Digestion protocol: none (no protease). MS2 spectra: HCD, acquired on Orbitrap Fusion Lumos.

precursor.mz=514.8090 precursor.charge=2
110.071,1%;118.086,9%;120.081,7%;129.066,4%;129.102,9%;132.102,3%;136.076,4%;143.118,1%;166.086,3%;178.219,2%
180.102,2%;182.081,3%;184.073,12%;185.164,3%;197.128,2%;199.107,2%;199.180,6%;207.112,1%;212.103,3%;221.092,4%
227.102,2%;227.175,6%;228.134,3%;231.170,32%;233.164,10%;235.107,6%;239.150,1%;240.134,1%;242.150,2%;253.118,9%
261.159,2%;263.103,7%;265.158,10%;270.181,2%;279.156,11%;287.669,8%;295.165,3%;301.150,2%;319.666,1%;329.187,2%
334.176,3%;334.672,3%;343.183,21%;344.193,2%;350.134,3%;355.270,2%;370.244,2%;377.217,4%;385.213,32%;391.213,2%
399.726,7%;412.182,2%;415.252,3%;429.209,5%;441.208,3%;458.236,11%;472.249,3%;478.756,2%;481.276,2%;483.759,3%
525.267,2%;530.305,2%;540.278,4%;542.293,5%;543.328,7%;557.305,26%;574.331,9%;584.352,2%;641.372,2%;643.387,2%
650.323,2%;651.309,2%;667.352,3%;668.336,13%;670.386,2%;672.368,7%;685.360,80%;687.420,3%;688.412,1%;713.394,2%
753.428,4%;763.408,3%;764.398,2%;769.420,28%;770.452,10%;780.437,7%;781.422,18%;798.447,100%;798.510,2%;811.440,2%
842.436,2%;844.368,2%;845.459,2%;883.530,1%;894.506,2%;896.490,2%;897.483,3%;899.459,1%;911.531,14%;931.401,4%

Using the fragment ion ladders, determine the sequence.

The precursor ion at m/z 514.8090 carries charge 2+, so its neutral mass is 1027.603 Da.

b ladder (N-terminus first), start = proton (1.007):
b 344.193: +343.186 = a gap of unknown composition
b 458.236: +114.043 = N
b 557.305: +99.069 = V
b 685.360: +128.055 = Q
b 798.447: +113.087 = L/I
b 911.531: +113.084 = L/I
Subtracting water and the last b ion from MH+: 99.07 = V

What the steps support is <gap 343.186>NVQLLV; they leave the rest open. L is written for L/I.

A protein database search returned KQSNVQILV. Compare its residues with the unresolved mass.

KQS accounts for the 343.186 gap (calc. 343.186).
Calculated mass 1027.603 Da; observed 1027.603 Da.

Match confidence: secure
Fragment matches:
  118.086 y1
  199.180 int. IL-CO
  227.175 int. IL
  228.134 int. VQ
  231.170 y2
  239.150 b2-H2O
  240.134 b2-NH3
  242.150 int. QI
  279.156 b5 2+
  301.150 int. SNV
  334.176 b6-H2O 2+
  334.672 b6-NH3 2+
  343.183 b6 2+
  344.193 b3
  391.213 b7-NH3 2+
  399.726 b7 2+
  429.209 int. QSNV
  441.208 b4-NH3
  458.236 b4
  540.278 b5-NH3
  557.305 b5
  667.352 b6-H2O
  668.336 b6-NH3
  685.360 b6
  770.452 a7
  780.437 b7-H2O
  781.422 b7-NH3
  798.447 b7
  883.530 a8
  894.506 b8-NH3
  911.531 b8